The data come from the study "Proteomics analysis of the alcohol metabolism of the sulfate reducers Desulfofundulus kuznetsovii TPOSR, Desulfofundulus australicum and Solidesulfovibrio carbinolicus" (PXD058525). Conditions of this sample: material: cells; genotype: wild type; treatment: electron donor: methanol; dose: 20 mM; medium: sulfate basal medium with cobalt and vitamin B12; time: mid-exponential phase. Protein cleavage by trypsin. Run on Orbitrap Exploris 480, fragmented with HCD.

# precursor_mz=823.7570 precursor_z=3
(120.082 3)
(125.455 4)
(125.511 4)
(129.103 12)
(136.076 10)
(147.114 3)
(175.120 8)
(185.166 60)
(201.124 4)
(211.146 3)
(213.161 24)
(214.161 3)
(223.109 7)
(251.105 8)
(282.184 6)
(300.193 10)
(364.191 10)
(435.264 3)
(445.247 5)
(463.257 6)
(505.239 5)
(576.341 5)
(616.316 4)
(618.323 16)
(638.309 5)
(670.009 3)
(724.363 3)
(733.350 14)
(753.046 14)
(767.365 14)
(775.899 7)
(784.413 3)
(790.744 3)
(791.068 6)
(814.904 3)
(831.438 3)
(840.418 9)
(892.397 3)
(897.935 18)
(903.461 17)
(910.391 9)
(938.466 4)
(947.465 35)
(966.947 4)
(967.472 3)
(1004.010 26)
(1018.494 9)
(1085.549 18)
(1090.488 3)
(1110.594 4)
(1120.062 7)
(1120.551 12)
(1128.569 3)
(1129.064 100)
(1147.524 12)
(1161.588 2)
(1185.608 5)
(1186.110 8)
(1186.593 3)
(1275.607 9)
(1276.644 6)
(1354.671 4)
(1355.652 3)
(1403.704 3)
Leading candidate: VISYLVDEFKKEN(+0.98)GIDLSQDR - high
Elemental formula: C109H173N27O38 | Theoretical neutral mass: 2468.2435 Da | Error: +2.3 ppm | Share of listed intensity explained: 82% | Backbone bonds with an ion: 17 of 20
Assignments:
* 175.120 = y1
* 505.239 = y4
* 618.323 = y5
* 733.350 = y6
* 903.461 = y8
* 1018.494 = y9
* 1147.524 = y10
* 1275.607 = y11
* 638.309 = y11 2+
* 1403.704 = y12
* 775.899 = y13 2+
* 840.418 = y14 2+
* 897.935 = y15 2+
* 947.465 = y16 2+
* 1004.010 = y17 2+
* 1085.549 = y18 2+
* 1129.064 = y19 2+
* 753.046 = y19 3+
* 1185.608 = y20 2+
* 213.161 = b2
* 300.193 = b3
* 463.257 = b4
* 576.341 = b5
* 938.466 = y16-H2O 2+
* 1120.062 = y19-H2O 2+
* 1120.551 = y19-NH3 2+
* 282.184 = b3-H2O
* 445.247 = b4-H2O
* 185.166 = a2
* 435.264 = a4
* 201.124 = int. IS
* 223.109 = int. SY-CO
* 251.105 = int. SY
* 364.191 = int. ISY
* 120.082 = immonium F
* 136.076 = immonium Y
* 1186.110 = y20 2+ iso1